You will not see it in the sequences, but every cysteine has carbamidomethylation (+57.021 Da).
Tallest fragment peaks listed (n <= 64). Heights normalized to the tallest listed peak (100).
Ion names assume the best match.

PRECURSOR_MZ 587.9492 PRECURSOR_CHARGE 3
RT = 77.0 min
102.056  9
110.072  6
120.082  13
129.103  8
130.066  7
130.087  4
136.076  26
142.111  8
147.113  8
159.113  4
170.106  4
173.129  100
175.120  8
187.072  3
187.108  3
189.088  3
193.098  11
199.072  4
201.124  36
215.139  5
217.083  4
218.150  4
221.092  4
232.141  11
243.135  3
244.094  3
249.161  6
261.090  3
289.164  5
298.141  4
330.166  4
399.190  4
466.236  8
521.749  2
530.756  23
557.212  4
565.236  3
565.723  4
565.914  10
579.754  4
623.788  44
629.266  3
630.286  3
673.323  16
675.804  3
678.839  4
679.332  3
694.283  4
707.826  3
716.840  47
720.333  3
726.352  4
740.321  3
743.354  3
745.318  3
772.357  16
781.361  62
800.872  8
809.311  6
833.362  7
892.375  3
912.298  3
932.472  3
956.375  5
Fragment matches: 175.120 y1 | 232.141 y2 | 466.236 y8++ | 530.756 y9++ | 623.788 y11++ | 673.323 y12++ | 716.840 y13++ | 781.361 y14++ | 201.124 b2 | 330.166 b3 | 726.352 y6-NH3 | 521.749 y9-H2O++ | 579.754 y10-NH3++ | 772.357 y14-H2O++ | 399.190 b4-H2O | 173.129 a2 | 159.113 internal-SV-CO | 187.072 internal-AD | 187.108 internal-SV | 189.088 internal-TS | 199.072 internal-ES-H2O | 215.139 internal-LE-CO | 217.083 internal-ES | 243.135 internal-LE | 102.056 immonium E
First choice: SLESVADETSPEREGR
Conf.: confident
Chemical formula: C70H116N22O31
Bonds covered: 8 of 15
Protein match: Biotin--protein ligase (HLCS, P50747)
Residues: 138-153
Species: Homo sapiens
Precursor neutral mass: 1760.826 Da

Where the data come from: The sample was sourced from Homo sapiens. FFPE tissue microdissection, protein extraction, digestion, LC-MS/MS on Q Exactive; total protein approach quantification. Sample conditions: material: colorectal tissue, microdissected cells (FFPE); clinical group: adenoma. How were the ions fragmented? By HCD.